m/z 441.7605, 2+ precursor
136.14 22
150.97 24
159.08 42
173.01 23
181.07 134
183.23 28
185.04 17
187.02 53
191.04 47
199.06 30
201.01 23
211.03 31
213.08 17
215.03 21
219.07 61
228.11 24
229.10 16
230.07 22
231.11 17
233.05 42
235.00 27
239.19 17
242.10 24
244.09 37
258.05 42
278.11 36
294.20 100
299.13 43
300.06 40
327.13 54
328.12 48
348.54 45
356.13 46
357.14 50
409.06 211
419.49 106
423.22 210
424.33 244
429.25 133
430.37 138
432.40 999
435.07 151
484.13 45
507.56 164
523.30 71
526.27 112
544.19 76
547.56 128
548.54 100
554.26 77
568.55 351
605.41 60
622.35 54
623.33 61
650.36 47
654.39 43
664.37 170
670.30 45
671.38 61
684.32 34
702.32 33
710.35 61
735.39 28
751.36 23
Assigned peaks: 432.40 precursor-H2O^2+, 181.07 y1, 429.25 y3, 526.27 y4, 710.35 y6, 622.35 y5-NH3, 357.14 b4, 244.09 b3, 684.32 b7-H2O, 702.32 b7, 173.01 b2
Suggested sequence: TAALPTFR[Label:13C(6)] - 99%
PTMs: a heavy SILAC label on R8; Elemental formula: C34[13C]6H65N11O11; Calculated monoisotopic mass: 881.5066 Da; Precursor mass error: -0.2 ppm; Intensity explained: 31%; Observed mass: 881.506 Da; Stretches of unproven order: T1-A2, T6-F7

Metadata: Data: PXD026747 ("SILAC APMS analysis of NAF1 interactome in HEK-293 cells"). Source species: Homo sapiens. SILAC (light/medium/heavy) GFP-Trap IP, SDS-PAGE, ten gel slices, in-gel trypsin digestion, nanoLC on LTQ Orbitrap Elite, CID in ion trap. Sample conditions: strain: Flp-In T-REx 293; material: cells; time: 3 h induction. Proteolysis: trypsin. For these measurements the instrument was LTQ Orbitrap Elite. Fragment tolerance: 0.5 m/z.